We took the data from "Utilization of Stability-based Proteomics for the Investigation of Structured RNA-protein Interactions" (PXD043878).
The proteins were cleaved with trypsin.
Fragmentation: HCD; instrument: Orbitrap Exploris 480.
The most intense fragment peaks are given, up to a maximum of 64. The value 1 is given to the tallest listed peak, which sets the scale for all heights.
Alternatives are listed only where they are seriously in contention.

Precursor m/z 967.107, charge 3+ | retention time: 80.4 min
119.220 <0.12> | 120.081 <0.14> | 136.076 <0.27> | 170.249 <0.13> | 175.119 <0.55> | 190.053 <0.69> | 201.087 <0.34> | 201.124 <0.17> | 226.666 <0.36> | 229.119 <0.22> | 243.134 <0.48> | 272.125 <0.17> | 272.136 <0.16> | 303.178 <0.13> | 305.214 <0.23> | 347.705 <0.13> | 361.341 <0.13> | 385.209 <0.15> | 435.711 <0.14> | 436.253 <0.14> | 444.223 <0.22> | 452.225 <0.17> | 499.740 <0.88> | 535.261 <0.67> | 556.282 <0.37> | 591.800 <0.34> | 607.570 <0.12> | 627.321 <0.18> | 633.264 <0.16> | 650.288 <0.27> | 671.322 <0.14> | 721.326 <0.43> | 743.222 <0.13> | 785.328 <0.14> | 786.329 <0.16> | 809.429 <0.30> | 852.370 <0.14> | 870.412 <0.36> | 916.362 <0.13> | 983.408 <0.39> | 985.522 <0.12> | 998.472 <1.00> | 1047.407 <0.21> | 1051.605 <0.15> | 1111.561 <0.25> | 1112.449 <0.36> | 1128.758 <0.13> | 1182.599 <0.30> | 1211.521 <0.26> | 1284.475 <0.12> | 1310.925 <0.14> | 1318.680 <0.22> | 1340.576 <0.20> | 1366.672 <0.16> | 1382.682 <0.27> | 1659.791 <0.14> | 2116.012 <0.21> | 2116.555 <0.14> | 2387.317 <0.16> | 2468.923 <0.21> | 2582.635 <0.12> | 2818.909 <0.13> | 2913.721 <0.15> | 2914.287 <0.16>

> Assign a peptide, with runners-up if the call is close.
(ac)-M(ox)DPLRAQQLAAELEVEMMADM(ox)YNR (0.95)

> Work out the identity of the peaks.
998.472 → b8
499.740 → b8++
190.053 → b1
535.261 → y4-CH4SO
175.119 → y1
243.134 → int EL
721.326 → y6-CH4SO
983.408 → y8-CH4SO
556.282 → b9++
870.412 → b7
1112.449 → y9-CH4SO
591.800 → b10++
201.087 → int AE
1182.599 → b10
136.076 → Imm-Y
650.288 → y5-CH4SO
1382.682 → b12
1211.521 → y10-CH4SO
1111.561 → b9
1318.680 → b12-CH4SO
229.119 → int EV
1047.407 → y8
627.321 → b11++
272.125 → int AAE
452.225 → y3
201.124 → int EV-CO
272.136 → y2-NH3
385.209 → int LAAE
671.322 → b5
852.370 → y7-CH4SO
785.328 → y6
435.711 → b7++
916.362 → y7

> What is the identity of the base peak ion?
The signal at m/z 998.472 is annotated b8: the first 8 residues (MDPLRAQQ), charge 1+.

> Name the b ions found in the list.
b1, b5, b7, b8, b9, b10, b11 and b12.